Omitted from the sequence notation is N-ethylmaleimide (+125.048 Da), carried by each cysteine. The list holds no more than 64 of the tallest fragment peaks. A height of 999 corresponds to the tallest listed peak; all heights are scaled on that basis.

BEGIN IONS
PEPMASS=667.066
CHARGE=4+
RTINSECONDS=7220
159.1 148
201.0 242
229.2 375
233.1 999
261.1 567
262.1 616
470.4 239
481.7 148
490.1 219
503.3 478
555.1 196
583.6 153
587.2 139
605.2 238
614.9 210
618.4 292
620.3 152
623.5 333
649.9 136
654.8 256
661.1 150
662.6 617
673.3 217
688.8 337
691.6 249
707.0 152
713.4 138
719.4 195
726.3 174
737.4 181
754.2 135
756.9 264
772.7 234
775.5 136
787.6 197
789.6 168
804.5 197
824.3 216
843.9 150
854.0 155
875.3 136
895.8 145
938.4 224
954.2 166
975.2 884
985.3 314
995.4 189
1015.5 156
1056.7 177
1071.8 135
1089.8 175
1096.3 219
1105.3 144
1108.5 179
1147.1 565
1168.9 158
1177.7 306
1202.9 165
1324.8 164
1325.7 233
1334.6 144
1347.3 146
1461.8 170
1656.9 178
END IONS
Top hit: FLLDCGWDEHFSMDIIDSLRK
Confidence: 90%
Modified residues: only the fixed ones; Formula: C120H177N29O36S2; Calculated monoisotopic mass: 2664.2352 Da; Bonds covered: 7 of 20; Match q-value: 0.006; Protein: Cleavage and polyadenylation specificity factor subunit 2 (CPSF2, Q9P2I0); Position in protein: 30-50; Species: Homo sapiens; Observed mass: 2664.235 Da; Order not shown by the fragments: F1-L2, L3-C5, G6-E9, S12-I16, S18-K21
Peak identities: 233.1 [a2], 975.2 [y16++], 261.1 [b2], 503.3 [y4], 1177.7 [y10], 618.4 [y5], 1461.8 [y12], 1202.9 [y19++], 1324.8 [y11], 1015.5 [b16-H2O++], 159.1 [immonium W], 713.4 [y6-H2O]

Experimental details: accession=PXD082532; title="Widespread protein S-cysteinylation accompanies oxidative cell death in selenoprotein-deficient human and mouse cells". The study's record names Homo sapiens and Mus musculus. Experimental condition: extract: in-gel tryptic digest. Proteolysis was carried out with trypsin. Instrument used: Orbitrap Fusion Lumos. Fragmentation used: HCD. MS2 resolution: low (0.5 m/z tolerance).